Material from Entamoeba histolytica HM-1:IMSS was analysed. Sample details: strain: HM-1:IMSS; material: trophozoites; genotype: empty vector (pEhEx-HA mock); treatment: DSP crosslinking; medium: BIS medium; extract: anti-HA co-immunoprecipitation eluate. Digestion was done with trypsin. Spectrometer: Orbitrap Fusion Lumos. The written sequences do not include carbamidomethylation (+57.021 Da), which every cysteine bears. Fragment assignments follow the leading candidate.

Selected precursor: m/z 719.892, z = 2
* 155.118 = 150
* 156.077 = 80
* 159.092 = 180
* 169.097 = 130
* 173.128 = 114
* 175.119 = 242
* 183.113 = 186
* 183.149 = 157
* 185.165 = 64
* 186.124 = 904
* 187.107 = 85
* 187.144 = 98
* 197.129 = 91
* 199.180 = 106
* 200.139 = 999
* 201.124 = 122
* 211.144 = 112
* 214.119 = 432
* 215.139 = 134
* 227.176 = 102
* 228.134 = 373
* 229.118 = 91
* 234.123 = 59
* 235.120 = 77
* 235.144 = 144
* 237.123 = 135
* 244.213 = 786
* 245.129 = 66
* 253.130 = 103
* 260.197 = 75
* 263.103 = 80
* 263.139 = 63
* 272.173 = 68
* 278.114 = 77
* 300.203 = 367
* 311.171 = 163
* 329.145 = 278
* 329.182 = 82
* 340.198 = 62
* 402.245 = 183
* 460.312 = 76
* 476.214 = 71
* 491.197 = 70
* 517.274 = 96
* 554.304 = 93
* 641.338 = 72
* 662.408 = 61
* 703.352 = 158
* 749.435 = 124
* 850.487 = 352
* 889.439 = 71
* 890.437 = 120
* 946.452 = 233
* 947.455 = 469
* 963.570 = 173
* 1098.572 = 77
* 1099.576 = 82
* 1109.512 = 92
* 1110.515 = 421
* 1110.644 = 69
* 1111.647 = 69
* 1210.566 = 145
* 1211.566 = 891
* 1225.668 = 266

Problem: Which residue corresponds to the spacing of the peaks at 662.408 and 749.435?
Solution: Spacing 87.027 -> serine (S), residue mass 87.032.

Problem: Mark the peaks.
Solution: 186.124 a_2, 214.119 b_2, 260.197 y_2, 329.145 b_3, 460.312 y_4, 476.214 b_4, 662.408 y_6, 749.435 y_7, 850.487 y_8, 963.570 y_9, 1110.644 y_10, 1111.647 y_10 iso1, 1225.668 y_11

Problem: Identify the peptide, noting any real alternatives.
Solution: NVDFITSTTSLLK
Estimated probability: 0.99

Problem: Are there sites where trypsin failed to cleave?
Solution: No missed sites.

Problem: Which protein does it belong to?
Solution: Uncharacterized protein (EHI_196400, C4M9R2), residues 300 to 312.

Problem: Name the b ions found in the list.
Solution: b2, b3 and b4.